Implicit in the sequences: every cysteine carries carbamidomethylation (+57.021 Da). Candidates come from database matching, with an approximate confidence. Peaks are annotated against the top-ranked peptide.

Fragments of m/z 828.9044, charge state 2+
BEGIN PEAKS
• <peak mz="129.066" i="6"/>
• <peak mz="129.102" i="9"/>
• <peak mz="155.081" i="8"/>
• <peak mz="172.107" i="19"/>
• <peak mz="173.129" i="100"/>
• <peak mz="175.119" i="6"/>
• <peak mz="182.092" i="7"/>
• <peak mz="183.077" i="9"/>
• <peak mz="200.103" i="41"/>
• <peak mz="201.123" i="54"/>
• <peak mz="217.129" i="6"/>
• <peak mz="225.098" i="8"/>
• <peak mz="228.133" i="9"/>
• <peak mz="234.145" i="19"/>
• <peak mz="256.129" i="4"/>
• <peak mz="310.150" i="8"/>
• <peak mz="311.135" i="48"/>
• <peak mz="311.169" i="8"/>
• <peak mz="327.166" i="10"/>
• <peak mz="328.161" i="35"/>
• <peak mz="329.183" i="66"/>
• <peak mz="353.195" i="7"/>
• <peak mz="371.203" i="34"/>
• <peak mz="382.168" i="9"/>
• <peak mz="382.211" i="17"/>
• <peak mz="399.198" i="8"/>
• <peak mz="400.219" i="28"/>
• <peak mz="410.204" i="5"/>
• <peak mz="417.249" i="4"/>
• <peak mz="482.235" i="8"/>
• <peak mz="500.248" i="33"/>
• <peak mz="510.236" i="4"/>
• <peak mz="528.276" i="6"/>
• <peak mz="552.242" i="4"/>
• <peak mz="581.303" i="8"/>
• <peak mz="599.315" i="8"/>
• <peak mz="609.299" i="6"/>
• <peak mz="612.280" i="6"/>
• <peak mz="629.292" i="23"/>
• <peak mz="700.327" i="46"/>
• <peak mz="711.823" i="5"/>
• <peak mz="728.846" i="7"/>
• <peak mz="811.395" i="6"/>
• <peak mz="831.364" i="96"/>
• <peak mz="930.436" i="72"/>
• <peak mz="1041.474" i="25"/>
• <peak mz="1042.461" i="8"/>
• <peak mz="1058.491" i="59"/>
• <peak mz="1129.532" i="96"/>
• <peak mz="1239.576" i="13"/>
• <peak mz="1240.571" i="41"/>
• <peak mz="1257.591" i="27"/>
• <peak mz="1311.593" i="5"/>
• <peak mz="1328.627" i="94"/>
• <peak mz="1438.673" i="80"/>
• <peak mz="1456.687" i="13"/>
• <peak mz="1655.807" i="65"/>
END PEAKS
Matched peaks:
129.102 y1-18
172.107 internal QA-28
173.129 a2
200.103 internal QA
201.123 b2
225.098 internal HS
228.133 internal VQ
234.145 y2
311.169 b3-18
328.161 internal QAQ
329.183 b3
353.195 y3-18
371.203 y3
382.211 b4-18
399.198 internal QAQA
400.219 b4
482.235 y4-18
500.248 y4
528.276 b5
581.303 b6-18
599.315 b6
629.292 y5
700.327 y6
728.846 y13(2+)
831.364 y7
930.436 y8
1041.474 y9-17
1058.491 y9
1129.532 y10
1239.576 y11-18
1240.571 y11-17
1257.591 y11
1311.593 y12-17
1328.627 y12
1438.673 y13-18
1456.687 y13
Candidate peptides:
1. TVQAQAQVMAEEHSK (firm)
Mods: none | Chemical formula: C68H113N21O25S | Precursor mass error: +0.3 ppm | Explained intensity: 84% | Backbone bonds with an ion: 12 of 14 | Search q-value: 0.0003 | From protein: Uncharacterized protein (NEMVEDRAFT_v1g243880, A7SA31) | Location: 134-148

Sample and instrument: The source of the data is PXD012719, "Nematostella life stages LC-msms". Taxon: Nematostella vectensis. The digest was prepared with trypsin. The peptides were measured on Q Exactive. Fragments with a clear isotope pattern were recalculated as singly charged ions.